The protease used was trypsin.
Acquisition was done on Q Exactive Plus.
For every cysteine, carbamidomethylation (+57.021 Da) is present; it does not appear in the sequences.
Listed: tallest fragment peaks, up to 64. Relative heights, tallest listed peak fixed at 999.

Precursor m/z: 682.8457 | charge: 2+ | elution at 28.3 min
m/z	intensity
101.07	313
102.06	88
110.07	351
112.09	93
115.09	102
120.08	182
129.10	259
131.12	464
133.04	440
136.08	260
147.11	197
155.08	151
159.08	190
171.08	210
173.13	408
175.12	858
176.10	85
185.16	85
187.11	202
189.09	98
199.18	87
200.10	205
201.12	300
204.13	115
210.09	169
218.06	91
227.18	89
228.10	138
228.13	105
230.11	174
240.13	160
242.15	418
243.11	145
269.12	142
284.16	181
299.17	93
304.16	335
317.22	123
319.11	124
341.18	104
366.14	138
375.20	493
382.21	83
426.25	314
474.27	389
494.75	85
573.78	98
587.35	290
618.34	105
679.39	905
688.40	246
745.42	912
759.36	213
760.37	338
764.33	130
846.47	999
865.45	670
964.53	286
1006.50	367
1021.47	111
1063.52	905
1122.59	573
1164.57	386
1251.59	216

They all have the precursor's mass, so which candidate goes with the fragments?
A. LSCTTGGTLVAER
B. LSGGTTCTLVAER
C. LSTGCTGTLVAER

C. The matched b and y ions number 10 for A, 9 for B and 13 for C.

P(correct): 99%
Fragment assignments: 102.06 -> immonium E | 112.09 -> immonium R-NH3 | 133.04 -> immonium C(cam) | 159.08 -> TG internal | 171.08 -> ST-H2O internal | 173.13 -> a2 | 175.12 -> y1 | 189.09 -> ST internal | 201.12 -> b2 | 218.06 -> GC internal | 284.16 -> b3-H2O | 304.16 -> y2 | 319.11 -> TGC internal | 341.18 -> b4-H2O | 375.20 -> y3 | 474.27 -> y4 | 494.75 -> y9-H2O^2 | 573.78 -> y11-H2O^2 | 587.35 -> y5 | 688.40 -> y6 | 745.42 -> y7 | 846.47 -> y8 | 1006.50 -> y9 | 1063.52 -> y10 | 1164.57 -> y11 | 1251.59 -> y12